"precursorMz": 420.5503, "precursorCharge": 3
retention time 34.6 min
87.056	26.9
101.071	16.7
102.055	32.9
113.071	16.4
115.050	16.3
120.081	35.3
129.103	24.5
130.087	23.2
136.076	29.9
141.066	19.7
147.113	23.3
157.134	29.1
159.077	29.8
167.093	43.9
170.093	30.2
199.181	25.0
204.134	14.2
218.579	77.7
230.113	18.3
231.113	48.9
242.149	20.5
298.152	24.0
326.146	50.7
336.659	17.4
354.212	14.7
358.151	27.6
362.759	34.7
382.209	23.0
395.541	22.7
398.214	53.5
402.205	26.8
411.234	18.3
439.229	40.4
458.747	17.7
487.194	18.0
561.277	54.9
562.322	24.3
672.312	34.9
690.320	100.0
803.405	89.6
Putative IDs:
  GGTGAIIEYH[Carbamidomethyl]GK (highly likely)
PTMs: carbamidomethylation on H10
Elemental formula: C55H86N16O18
Precursor error: -1.2 ppm
Explained intensity: 63%
From protein: Aconitate hydratase, mitochondrial (mAcon1, Q9VIE8)
Identified fragments: 690.320 y5, 803.405 y6, 561.277 y4, 398.214 y3, 326.146 b5-H2O, 439.229 b6-H2O, 672.312 y5-H2O, 102.055 Imm-E, 136.076 Imm-Y, 159.077 int(GT), 358.151 int(YH[Carbamidomethyl]), 87.056 a2, 402.205 y6++, 129.103 y1-H2O, 147.113 y1, 130.087 y1-NH3, 242.149 int(GAI), 141.066 int(GT-H2O), 230.113 int(TGA), 487.194 int(EYH[Carbamidomethyl]), 458.747 y7++, 336.659 y5-H2O++, 115.050 b2, 204.134 y2

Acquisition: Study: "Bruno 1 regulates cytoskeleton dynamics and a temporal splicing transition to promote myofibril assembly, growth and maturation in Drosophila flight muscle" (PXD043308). This one is from Drosophila melanogaster. Recorded for this sample: material: flight muscle. Protease for the digest: trypsin. The peptide ions were fragmented by HCD; the mass spectrometer was Q Exactive HF.